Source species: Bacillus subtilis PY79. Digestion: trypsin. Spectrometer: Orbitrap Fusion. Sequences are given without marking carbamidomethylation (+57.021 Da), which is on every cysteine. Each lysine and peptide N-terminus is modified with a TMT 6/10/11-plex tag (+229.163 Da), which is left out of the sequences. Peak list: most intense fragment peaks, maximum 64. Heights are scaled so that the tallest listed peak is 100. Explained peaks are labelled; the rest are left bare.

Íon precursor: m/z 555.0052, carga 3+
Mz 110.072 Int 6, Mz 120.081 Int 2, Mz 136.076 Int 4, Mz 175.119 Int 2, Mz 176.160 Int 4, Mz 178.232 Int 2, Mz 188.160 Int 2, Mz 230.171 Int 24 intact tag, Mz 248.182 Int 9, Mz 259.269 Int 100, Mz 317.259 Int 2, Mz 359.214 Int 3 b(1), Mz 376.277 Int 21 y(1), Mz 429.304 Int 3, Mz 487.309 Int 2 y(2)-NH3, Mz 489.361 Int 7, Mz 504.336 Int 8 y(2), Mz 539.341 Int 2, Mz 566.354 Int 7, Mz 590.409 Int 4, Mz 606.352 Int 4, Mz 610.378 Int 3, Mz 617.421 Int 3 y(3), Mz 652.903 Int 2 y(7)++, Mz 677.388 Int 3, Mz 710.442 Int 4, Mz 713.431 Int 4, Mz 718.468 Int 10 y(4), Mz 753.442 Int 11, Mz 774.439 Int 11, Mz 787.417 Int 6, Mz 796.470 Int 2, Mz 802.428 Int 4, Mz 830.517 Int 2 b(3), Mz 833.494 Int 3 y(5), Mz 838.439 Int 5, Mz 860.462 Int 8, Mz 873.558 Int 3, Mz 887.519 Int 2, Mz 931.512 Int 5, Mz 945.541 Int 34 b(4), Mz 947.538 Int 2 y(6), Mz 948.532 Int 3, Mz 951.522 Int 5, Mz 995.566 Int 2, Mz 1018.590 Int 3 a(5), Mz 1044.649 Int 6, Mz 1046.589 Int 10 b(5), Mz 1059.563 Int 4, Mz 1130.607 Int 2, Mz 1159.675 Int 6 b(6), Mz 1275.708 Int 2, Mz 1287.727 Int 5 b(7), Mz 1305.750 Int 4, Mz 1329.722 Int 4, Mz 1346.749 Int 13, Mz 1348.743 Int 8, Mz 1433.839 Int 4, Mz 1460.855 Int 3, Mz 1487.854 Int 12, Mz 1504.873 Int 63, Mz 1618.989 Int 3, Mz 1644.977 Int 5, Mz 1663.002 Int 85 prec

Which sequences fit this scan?
- EKNDTIQK (99%)

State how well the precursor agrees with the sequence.
The error is +1.0 ppm relative to the theoretical m/z of 555.0046.